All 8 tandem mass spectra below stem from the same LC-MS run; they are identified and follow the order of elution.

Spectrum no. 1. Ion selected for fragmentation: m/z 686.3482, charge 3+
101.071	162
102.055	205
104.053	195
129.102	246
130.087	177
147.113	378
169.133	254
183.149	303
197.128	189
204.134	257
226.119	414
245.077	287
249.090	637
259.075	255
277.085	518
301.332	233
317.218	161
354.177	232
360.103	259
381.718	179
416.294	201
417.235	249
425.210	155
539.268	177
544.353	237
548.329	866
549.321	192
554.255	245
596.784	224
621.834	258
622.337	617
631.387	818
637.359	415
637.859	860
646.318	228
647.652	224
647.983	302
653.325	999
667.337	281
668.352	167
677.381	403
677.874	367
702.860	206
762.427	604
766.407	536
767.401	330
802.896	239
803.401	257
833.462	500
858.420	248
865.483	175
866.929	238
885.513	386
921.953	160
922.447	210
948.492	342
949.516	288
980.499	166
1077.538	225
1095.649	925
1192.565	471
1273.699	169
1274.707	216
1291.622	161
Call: VPQQAELVDEDAMSQIRK (prob. 99%)
Calculated monoisotopic mass: 2056.0259 Da; Mass error: -1.5 ppm; Bond coverage: 14 of 17; Order not shown by the fragments: V1-P2, A5-E6, I16-R17
What each peak is:
101.071	162	imm(Q)
102.055	205	imm(E)
104.053	195	imm(M)
129.102	246	y1-H2O
130.087	177	y1-NH3
147.113	378	y1
169.133	254	a2
183.149	303	?
197.128	189	b2
204.134	257	?
226.119	414	internal PQ
245.077	287	internal DE
249.090	637	?
259.075	255	?
277.085	518	?
301.332	233	?
317.218	161	?
354.177	232	internal PQQ
360.103	259	internal DED
381.718	179	y6++
416.294	201	y3
417.235	249	y7++
425.210	155	?
539.268	177	y9++
544.353	237	y4
548.329	866	?
549.321	192	?
554.255	245	internal PQQAE
596.784	224	y10++
621.834	258	?
622.337	617	?
631.387	818	y5
637.359	415	?
637.859	860	?
646.318	228	y11++
647.652	224	?
647.983	302	?
653.325	999	b6
667.337	281	internal PQQAEL
668.352	167	?
677.381	403	?
677.874	367	?
702.860	206	y12++
762.427	604	y6
766.407	536	b7
767.401	330	?
802.896	239	y14++
803.401	257	y14++ M+1
833.462	500	y7
858.420	248	y15-NH3++
865.483	175	b8
866.929	238	y15++
885.513	386	?
921.953	160	y16-H2O++
922.447	210	y16-NH3++
948.492	342	y8
949.516	288	?
980.499	166	b9
1077.538	225	y9
1095.649	925	?
1192.565	471	y10
1273.699	169	?
1274.707	216	?
1291.622	161	y11

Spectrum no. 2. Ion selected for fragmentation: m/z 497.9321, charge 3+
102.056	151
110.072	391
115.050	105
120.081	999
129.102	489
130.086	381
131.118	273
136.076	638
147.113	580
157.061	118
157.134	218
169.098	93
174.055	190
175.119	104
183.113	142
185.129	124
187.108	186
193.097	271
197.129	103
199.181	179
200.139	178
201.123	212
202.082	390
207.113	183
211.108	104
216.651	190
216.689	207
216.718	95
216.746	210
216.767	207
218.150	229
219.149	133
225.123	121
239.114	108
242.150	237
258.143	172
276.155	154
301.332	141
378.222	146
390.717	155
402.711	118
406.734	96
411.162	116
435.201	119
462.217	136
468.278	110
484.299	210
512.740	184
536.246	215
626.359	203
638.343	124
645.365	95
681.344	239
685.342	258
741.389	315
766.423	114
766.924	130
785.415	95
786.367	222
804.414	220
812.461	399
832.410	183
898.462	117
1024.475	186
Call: LQLITHAYFEEK (prob. 99%)
Calculated monoisotopic mass: 1490.7769 Da; Mass error: -1.6 ppm; Bond coverage: 6 of 11; Order not shown by the fragments: L1-Q2, A7-E10
What each peak is:
102.056	151	imm(E)
110.072	391	imm(H)
115.050	105	?
120.081	999	imm(F)
129.102	489	y1-H2O
130.086	381	y1-NH3
131.118	273	?
136.076	638	imm(Y)
147.113	580	y1
157.061	118	?
157.134	218	?
169.098	93	?
174.055	190	?
175.119	104	?
183.113	142	?
185.129	124	?
187.108	186	?
193.097	271	?
197.129	103	?
199.181	179	?
200.139	178	?
201.123	212	?
202.082	390	?
207.113	183	?
211.108	104	?
216.651	190	?
216.689	207	?
216.718	95	?
216.746	210	?
216.767	207	?
218.150	229	?
219.149	133	?
225.123	121	b2-NH3
239.114	108	?
242.150	237	b2
258.143	172	y2-H2O
276.155	154	y2
301.332	141	?
378.222	146	?
390.717	155	?
402.711	118	?
406.734	96	?
411.162	116	?
435.201	119	?
462.217	136	y7++
468.278	110	?
484.299	210	?
512.740	184	y8++
536.246	215	?
626.359	203	?
638.343	124	?
645.365	95	?
681.344	239	y11-NH3++
685.342	258	?
741.389	315	?
766.423	114	?
766.924	130	?
785.415	95	?
786.367	222	y6
804.414	220	?
812.461	399	?
832.410	183	?
898.462	117	?
1024.475	186	y8

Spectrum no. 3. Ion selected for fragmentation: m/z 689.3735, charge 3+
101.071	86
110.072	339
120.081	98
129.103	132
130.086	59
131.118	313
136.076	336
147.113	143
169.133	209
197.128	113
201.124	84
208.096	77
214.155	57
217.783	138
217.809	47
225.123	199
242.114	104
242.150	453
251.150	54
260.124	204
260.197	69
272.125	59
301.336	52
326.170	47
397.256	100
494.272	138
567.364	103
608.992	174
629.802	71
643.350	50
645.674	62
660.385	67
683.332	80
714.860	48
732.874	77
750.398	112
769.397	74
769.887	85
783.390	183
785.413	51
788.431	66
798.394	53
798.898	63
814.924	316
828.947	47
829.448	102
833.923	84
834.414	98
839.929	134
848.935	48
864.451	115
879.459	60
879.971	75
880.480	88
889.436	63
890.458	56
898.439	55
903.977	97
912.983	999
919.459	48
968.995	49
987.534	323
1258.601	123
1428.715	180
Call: IQPVEVDRYGNIDVAHLK (prob. 99%)
Calculated monoisotopic mass: 2065.0956 Da; Mass error: +1.5 ppm; Bond coverage: 9 of 17; Order not shown by the fragments: I1-Q2, V6-D7, R8-D13, V14-A15
What each peak is:
101.071	86	imm(Q)
110.072	339	imm(H)
120.081	98	?
129.103	132	y1-H2O
130.086	59	y1-NH3
131.118	313	?
136.076	336	imm(Y)
147.113	143	y1
169.133	209	internal PV-CO
197.128	113	internal PV
201.124	84	?
208.096	77	?
214.155	57	a2
217.783	138	?
217.809	47	?
225.123	199	b2-NH3
242.114	104	?
242.150	453	b2
251.150	54	internal HL
260.124	204	?
260.197	69	y2
272.125	59	?
301.336	52	?
326.170	47	internal PVE
397.256	100	y3
494.272	138	?
567.364	103	y5
608.992	174	y16+++
629.802	71	?
643.350	50	y11++
645.674	62	?
660.385	67	?
683.332	80	?
714.860	48	?
732.874	77	?
750.398	112	y13++
769.397	74	?
769.887	85	?
783.390	183	?
785.413	51	?
788.431	66	?
798.394	53	?
798.898	63	?
814.924	316	y14++
828.947	47	?
829.448	102	?
833.923	84	?
834.414	98	?
839.929	134	?
848.935	48	?
864.451	115	y15++
879.459	60	?
879.971	75	?
880.480	88	?
889.436	63	?
890.458	56	?
898.439	55	?
903.977	97	?
912.983	999	y16++
919.459	48	?
968.995	49	?
987.534	323	?
1258.601	123	?
1428.715	180	?

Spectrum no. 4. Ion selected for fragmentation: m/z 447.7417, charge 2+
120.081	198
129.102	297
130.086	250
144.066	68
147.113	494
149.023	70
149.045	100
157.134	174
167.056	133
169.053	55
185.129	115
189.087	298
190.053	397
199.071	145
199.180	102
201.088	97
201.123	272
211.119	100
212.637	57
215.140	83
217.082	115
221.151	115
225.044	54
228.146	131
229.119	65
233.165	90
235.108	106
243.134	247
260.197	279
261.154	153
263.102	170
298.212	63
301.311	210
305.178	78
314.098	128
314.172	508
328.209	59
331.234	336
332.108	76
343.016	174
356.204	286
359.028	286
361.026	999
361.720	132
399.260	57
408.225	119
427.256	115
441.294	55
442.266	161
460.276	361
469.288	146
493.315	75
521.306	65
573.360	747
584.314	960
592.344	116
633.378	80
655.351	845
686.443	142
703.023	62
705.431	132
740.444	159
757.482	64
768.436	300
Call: (ac)-M(ox)IALFNK (prob. 90%)
Calculated monoisotopic mass: 893.4681 Da; Mass error: +0.9 ppm; Bond coverage: 6 of 6; Order not shown by the fragments: none
What each peak is:
120.081	198	imm(F)
129.102	297	y1-H2O
130.086	250	y1-NH3
144.066	68	?
147.113	494	y1
149.023	70	?
149.045	100	?
157.134	174	?
167.056	133	?
169.053	55	?
185.129	115	?
189.087	298	?
190.053	397	b1
199.071	145	?
199.180	102	?
201.088	97	?
201.123	272	?
211.119	100	?
212.637	57	?
215.140	83	?
217.082	115	?
221.151	115	?
225.044	54	?
228.146	131	?
229.119	65	?
233.165	90	?
235.108	106	?
243.134	247	?
260.197	279	?
261.154	153	y2
263.102	170	?
298.212	63	?
301.311	210	?
305.178	78	?
314.098	128	?
314.172	508	?
328.209	59	?
331.234	336	?
332.108	76	?
343.016	174	?
356.204	286	?
359.028	286	?
361.026	999	?
361.720	132	?
399.260	57	?
408.225	119	y3
427.256	115	?
441.294	55	?
442.266	161	?
460.276	361	?
469.288	146	?
493.315	75	?
521.306	65	y4
573.360	747	?
584.314	960	?
592.344	116	y5
633.378	80	?
655.351	845	?
686.443	142	?
703.023	62	?
705.431	132	y6
740.444	159	?
757.482	64	?
768.436	300	?

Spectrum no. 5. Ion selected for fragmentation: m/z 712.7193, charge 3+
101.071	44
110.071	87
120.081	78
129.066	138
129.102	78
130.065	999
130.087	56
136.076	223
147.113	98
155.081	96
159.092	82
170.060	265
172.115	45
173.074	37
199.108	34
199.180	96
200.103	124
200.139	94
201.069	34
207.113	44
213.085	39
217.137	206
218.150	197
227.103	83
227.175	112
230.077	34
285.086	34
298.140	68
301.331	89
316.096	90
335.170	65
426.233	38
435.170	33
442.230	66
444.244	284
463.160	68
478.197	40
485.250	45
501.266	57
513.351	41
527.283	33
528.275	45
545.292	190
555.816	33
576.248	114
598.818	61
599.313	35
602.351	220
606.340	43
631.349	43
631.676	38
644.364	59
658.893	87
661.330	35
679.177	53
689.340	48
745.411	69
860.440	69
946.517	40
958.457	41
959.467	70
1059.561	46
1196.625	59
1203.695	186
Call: MIPCDFLIPVQTQHPIRK (prob. 90%)
Calculated monoisotopic mass: 2135.1384 Da; Mass error: -1.1 ppm; Bond coverage: 5 of 17; Order not shown by the fragments: M1-I2, P3-L7, P9-H14, P15-R17
What each peak is:
101.071	44	imm(Q)
110.071	87	imm(H)
120.081	78	imm(F)
129.066	138	?
129.102	78	y1-H2O
130.065	999	?
130.087	56	y1-NH3
136.076	223	?
147.113	98	y1
155.081	96	?
159.092	82	?
170.060	265	?
172.115	45	?
173.074	37	?
199.108	34	?
199.180	96	?
200.103	124	?
200.139	94	y3-NH3++
201.069	34	?
207.113	44	?
213.085	39	?
217.137	206	a2
218.150	197	?
227.103	83	?
227.175	112	?
230.077	34	?
285.086	34	?
298.140	68	?
301.331	89	?
316.096	90	?
335.170	65	?
426.233	38	?
435.170	33	?
442.230	66	?
444.244	284	?
463.160	68	?
478.197	40	?
485.250	45	?
501.266	57	?
513.351	41	y4
527.283	33	?
528.275	45	?
545.292	190	?
555.816	33	?
576.248	114	?
598.818	61	?
599.313	35	?
602.351	220	y10++
606.340	43	?
631.349	43	y16+++
631.676	38	?
644.364	59	?
658.893	87	y11++
661.330	35	?
679.177	53	?
689.340	48	?
745.411	69	?
860.440	69	?
946.517	40	y16++
958.457	41	?
959.467	70	?
1059.561	46	?
1196.625	59	?
1203.695	186	y10

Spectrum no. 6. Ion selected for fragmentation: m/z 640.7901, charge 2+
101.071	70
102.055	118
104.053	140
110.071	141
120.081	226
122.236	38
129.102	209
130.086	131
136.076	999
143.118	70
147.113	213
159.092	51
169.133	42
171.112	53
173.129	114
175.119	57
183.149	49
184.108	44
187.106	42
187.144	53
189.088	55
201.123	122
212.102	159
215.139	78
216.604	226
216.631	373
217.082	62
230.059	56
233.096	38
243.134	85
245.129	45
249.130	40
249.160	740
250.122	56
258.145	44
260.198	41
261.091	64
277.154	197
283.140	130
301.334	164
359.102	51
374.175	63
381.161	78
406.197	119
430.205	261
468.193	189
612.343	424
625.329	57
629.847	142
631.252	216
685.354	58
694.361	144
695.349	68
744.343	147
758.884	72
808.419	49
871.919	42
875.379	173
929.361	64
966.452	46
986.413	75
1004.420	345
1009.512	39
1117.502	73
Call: YLEMIYSMCK (prob. 99%)
Calculated monoisotopic mass: 1279.5651 Da; Mass error: +0.4 ppm; Bond coverage: 9 of 9; Order not shown by the fragments: none
What each peak is:
101.071	70	?
102.055	118	imm(E)
104.053	140	imm(M)
110.071	141	?
120.081	226	?
122.236	38	?
129.102	209	y1-H2O
130.086	131	y1-NH3
136.076	999	imm(Y)
143.118	70	?
147.113	213	y1
159.092	51	?
169.133	42	?
171.112	53	?
173.129	114	?
175.119	57	?
183.149	49	?
184.108	44	?
187.106	42	?
187.144	53	?
189.088	55	?
201.123	122	?
212.102	159	?
215.139	78	internal LE-CO
216.604	226	?
216.631	373	?
217.082	62	?
230.059	56	?
233.096	38	y2-NH3
243.134	85	internal LE
245.129	45	internal MI
249.130	40	?
249.160	740	a2
250.122	56	y2
258.145	44	?
260.198	41	?
261.091	64	internal EM
277.154	197	b2
283.140	130	?
301.334	164	?
359.102	51	?
374.175	63	internal LEM
381.161	78	y3
406.197	119	b3
430.205	261	?
468.193	189	y4
612.343	424	?
625.329	57	?
629.847	142	?
631.252	216	y5
685.354	58	?
694.361	144	?
695.349	68	?
744.343	147	y6
758.884	72	?
808.419	49	?
871.919	42	?
875.379	173	y7
929.361	64	?
966.452	46	?
986.413	75	y8-H2O
1004.420	345	y8
1009.512	39	?
1117.502	73	y9

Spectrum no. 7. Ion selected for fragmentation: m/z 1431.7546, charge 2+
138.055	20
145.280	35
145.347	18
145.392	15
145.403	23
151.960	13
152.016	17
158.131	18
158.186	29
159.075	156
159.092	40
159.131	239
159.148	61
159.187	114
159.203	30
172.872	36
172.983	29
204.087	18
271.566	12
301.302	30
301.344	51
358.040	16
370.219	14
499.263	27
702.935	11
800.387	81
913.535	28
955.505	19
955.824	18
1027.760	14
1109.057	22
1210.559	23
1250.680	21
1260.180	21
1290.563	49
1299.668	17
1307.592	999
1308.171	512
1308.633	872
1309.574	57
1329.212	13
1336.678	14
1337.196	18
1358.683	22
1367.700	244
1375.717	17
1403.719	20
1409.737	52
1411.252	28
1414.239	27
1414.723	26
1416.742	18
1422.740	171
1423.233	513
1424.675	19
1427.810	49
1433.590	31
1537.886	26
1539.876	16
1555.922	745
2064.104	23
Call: NVREATESFASDPILYRPVAVALDTK (prob. 90%)
Calculated monoisotopic mass: 2861.4923 Da; Mass error: +0.8 ppm; Bond coverage: 9 of 25; Order not shown by the fragments: N1-R3, A5-E7, S8-D12, P13-R17, P18-A20, V21-L23
What each peak is:
138.055	20	?
145.280	35	?
145.347	18	?
145.392	15	?
145.403	23	?
151.960	13	?
152.016	17	?
158.131	18	?
158.186	29	?
159.075	156	internal AS
159.092	40	?
159.131	239	?
159.148	61	?
159.187	114	?
159.203	30	?
172.872	36	?
172.983	29	?
204.087	18	?
271.566	12	?
301.302	30	?
301.344	51	?
358.040	16	?
370.219	14	b3
499.263	27	b4
702.935	11	?
800.387	81	b7
913.535	28	y9
955.505	19	?
955.824	18	?
1027.760	14	?
1109.057	22	b20++
1210.559	23	?
1250.680	21	b23++
1260.180	21	?
1290.563	49	b12-NH3
1299.668	17	b24-NH3++
1307.592	999	b12
1308.171	512	b24++
1308.633	872	?
1309.574	57	?
1329.212	13	?
1336.678	14	?
1337.196	18	?
1358.683	22	b25++
1367.700	244	?
1375.717	17	?
1403.719	20	?
1409.737	52	?
1411.252	28	?
1414.239	27	?
1414.723	26	?
1416.742	18	?
1422.740	171	precursor-H2O++
1423.233	513	precursor-NH3++
1424.675	19	?
1427.810	49	?
1433.590	31	?
1537.886	26	y14-H2O
1539.876	16	?
1555.922	745	y14
2064.104	23	?

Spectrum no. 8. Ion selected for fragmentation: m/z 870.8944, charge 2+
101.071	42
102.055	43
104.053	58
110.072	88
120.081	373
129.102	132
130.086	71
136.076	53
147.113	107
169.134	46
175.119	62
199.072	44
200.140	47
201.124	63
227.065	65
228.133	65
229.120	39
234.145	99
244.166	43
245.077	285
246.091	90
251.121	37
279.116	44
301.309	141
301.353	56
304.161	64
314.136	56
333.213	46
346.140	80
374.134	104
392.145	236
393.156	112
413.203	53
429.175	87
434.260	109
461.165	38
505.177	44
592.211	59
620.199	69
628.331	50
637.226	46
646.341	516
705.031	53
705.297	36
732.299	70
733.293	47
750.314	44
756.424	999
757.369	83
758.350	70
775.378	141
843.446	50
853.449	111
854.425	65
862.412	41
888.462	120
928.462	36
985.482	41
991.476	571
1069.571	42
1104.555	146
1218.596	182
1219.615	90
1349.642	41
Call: EDFMNICIEPDTVSK (prob. 99%)
Calculated monoisotopic mass: 1739.7746 Da; Mass error: -0.2 ppm; Bond coverage: 12 of 14; Order not shown by the fragments: E1-D2, P10-D11
What each peak is:
101.071	42	?
102.055	43	a1
104.053	58	imm(M)
110.072	88	?
120.081	373	imm(F)
129.102	132	y1-H2O
130.086	71	y1-NH3
136.076	53	?
147.113	107	y1
169.134	46	?
175.119	62	?
199.072	44	?
200.140	47	internal NI-CO
201.124	63	internal TV
227.065	65	b2-H2O
228.133	65	internal NI
229.120	39	?
234.145	99	y2
244.166	43	?
245.077	285	b2
246.091	90	internal MN
251.121	37	internal FM-CO
279.116	44	internal FM
301.309	141	?
301.353	56	?
304.161	64	?
314.136	56	internal PDT
333.213	46	y3
346.140	80	internal CIE
374.134	104	b3-H2O
392.145	236	b3
393.156	112	internal FMN
413.203	53	internal PDTV
429.175	87	?
434.260	109	y4
461.165	38	?
505.177	44	b4-H2O
592.211	59	?
620.199	69	b5-NH3
628.331	50	y6-H2O
637.226	46	b5
646.341	516	y6
705.031	53	?
705.297	36	?
732.299	70	b6-H2O
733.293	47	b6-NH3
750.314	44	b6
756.424	999	?
757.369	83	y7-H2O
758.350	70	y7-NH3
775.378	141	y7
843.446	50	?
853.449	111	?
854.425	65	?
862.412	41	?
888.462	120	y8
928.462	36	?
985.482	41	?
991.476	571	y9
1069.571	42	?
1104.555	146	y10
1218.596	182	y11
1219.615	90	?
1349.642	41	y12

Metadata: Organism(s): Mus musculus. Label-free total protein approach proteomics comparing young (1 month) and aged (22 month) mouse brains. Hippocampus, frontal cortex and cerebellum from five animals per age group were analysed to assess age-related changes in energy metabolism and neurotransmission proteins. Sample details: strain: C57BL/10J; extract: SDS lysate, MED FASP LysC and trypsin digest. The peptides result from digestion with trypsin. Note that the data were acquired on Q Exactive HF with HCD fragmentation.